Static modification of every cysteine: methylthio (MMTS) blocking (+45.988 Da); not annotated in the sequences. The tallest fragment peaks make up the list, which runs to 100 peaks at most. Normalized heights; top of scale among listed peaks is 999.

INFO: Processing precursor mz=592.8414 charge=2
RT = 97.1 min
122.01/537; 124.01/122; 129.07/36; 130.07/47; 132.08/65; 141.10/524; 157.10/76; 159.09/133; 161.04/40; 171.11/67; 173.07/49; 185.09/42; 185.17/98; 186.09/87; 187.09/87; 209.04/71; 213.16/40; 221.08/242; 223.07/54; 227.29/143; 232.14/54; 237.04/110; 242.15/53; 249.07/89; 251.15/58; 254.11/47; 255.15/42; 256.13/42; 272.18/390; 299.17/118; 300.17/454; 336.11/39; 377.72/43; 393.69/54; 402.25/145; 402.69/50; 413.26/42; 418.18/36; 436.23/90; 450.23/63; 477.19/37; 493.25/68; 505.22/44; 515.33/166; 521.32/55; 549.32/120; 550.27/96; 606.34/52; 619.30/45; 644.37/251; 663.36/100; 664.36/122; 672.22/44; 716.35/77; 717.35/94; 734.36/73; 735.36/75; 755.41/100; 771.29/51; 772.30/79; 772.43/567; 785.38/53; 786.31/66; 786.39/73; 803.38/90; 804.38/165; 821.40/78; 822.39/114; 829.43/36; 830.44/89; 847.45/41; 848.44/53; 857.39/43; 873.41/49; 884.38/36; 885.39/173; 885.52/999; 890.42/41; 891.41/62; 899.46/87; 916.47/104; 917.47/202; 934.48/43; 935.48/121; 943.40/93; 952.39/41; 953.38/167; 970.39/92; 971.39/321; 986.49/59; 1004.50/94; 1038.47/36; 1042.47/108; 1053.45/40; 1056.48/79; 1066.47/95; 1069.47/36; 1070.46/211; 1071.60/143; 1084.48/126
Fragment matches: y2 at 232.14 | y4 at 402.25 | y5 at 515.33 | y6 at 644.37 | y7 at 772.43 | y8 at 885.52 | y9 at 1071.60 | b2 at 300.17 | b3 at 413.26 | y7-NH3 at 755.41 | y7-H2O(2+) at 377.72 | a2 at 272.18 | W immonium at 159.09
First choice: IWLQELGLGR (confidence 99%)
Mods: none | Molecular formula: C55H89N15O14 | Calculated mass: 1183.6713 Da | Precursor mass error: -2.6 ppm | Explained intensity: 30% | Order not fixed by the main ion series: G7-L8, G9-R10

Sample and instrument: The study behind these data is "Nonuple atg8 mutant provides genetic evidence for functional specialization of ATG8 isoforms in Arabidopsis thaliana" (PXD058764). Sample organism: Arabidopsis thaliana. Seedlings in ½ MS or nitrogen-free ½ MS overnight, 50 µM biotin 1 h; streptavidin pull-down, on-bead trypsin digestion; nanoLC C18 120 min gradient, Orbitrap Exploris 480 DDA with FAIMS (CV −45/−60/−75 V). Conditions of this sample: strain: Col-0; material: seedlings, 7-day-old; extract: streptavidin pull-down of biotinylated proteins, on-bead trypsin digest. Protease used: trypsin. Spectra were acquired by HCD fragmentation; the instrument was Orbitrap Exploris 480.